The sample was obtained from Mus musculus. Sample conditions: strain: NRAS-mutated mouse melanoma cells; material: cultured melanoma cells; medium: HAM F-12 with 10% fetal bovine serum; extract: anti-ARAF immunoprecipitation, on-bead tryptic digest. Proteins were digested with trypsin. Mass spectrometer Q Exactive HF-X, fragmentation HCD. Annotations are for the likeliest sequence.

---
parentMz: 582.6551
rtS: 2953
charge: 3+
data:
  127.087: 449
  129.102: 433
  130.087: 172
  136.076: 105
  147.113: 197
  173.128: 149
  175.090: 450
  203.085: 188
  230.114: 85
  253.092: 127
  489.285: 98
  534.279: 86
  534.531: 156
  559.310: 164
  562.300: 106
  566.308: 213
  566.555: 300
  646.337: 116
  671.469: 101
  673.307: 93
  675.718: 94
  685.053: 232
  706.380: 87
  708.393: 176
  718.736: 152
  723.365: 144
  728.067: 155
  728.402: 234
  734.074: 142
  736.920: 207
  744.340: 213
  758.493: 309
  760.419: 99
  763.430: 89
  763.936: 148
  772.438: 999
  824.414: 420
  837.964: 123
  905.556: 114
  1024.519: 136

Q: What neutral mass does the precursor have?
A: It is 1744.943 Da, since (m/z − 1.00728) × 3 gives that value.

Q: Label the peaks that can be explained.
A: 129.102 is y1-H2O, 130.087 is y1-NH3, 147.113 is y1, 175.090 is a2, 203.085 is b2, 673.307 is b7, 728.402 is y14-NH3^2+, 736.920 is y14^2+, 744.340 is b8, 758.493 is y7, 763.430 is y15-H2O^2+, 763.936 is y15-H2O^2+ iso1, 772.438 is y15^2+, 837.964 is y16^2+, 905.556 is y8

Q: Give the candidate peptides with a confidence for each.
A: AMAGARDAPFSALRIAK
Conf.: 99%

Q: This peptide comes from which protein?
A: A-kinase anchoring protein 17A (Akap17a, A0AAA9WW07), residues 57 to 73.

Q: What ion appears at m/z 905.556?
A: m/z 905.556 represents y8, namely the last 8 residues (FSALRIAK), charge 1+.

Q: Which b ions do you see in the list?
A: b2, b7 and b8.